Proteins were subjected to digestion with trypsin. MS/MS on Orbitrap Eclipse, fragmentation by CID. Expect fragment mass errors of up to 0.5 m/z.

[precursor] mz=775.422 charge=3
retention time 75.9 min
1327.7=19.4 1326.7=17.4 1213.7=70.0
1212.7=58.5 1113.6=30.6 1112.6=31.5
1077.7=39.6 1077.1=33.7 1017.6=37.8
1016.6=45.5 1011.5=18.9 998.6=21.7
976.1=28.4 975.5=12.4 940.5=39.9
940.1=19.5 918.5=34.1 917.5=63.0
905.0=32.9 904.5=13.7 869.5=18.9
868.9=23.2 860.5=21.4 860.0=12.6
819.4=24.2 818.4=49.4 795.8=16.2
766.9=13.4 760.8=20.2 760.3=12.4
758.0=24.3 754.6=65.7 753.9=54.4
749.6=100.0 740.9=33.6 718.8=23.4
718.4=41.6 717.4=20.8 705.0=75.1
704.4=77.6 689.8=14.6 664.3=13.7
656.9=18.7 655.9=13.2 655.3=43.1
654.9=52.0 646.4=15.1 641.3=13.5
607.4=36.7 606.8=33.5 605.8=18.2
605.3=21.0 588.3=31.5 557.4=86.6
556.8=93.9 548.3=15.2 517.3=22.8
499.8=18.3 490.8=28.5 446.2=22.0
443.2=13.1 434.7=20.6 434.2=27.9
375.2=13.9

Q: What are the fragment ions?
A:
375.2	y3
443.2	b6^2+
446.2	y4
499.8	b7^2+ or y10-H2O^2+
517.3	y5
556.8	b8^2+
588.3	y6
605.3	b9^2+
606.8	y12^2+
654.9	b10^2+
664.3	y13^2+
704.4	b11^2+
717.4	y7
753.9	b12^2+
818.4	y8
819.4	y8 iso1
860.0	b14-H2O^2+
868.9	b14^2+
905.0	b15^2+
917.5	y9
918.5	y9 iso1
940.1	b16^2+
975.5	b17^2+
998.6	b7
1011.5	b18^2+
1016.6	y10
1112.6	b8
1212.7	y12
1326.7	y13

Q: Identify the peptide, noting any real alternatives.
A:
  [+304.2071]-HGELGSLNPVVVTEAAAAER | high, 99%